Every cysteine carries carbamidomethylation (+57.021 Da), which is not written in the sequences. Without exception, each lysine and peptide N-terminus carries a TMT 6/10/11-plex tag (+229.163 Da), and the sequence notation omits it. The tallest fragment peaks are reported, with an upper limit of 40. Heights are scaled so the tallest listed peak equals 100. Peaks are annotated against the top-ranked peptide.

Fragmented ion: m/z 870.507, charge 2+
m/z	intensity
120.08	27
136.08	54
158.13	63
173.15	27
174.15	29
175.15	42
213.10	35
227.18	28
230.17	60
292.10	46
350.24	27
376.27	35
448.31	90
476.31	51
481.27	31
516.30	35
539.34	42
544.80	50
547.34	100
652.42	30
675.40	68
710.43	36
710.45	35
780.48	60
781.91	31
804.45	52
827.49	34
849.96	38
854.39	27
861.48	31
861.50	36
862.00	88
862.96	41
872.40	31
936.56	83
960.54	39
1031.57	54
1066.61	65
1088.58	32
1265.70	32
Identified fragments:
* 376.27 = y1
* 539.34 = y2
* 652.42 = y3
* 780.48 = y5
* 936.56 = y7
* 476.31 = b2
* 547.34 = b3
* 675.40 = b4
* 804.45 = b5
* 861.48 = b6
* 960.54 = b7
* 1031.57 = b8
* 1088.58 = b9
* 448.31 = a2
* 861.50 = precursor-H2O++
* 862.00 = precursor-NH3++
* 120.08 = immonium F
* 136.08 = immonium Y
* 230.17 = cleaved tag
Candidate: FVAQEGVAGLYK 99%
Mods: only the fixed ones
Formula: C76[13C]8H132N16[15N]2O21
Theoretical neutral mass: 1739.0024 Da
Intensity explained: 57%
Cleavages seen: 10 of 11
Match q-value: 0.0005

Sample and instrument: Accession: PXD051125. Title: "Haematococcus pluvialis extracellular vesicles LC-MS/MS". Recorded for this sample: organism: Haematococcus pluvialis; material: extracellular vesicles from culture medium; treatment: high light (350 µmol/m2/s) and sodium acetate (45 mM) stress; extract: exosome protein extraction kit, tryptic peptides; method: TMT labelling, HPLC fractionation, LC-MS/MS. Protease used: trypsin.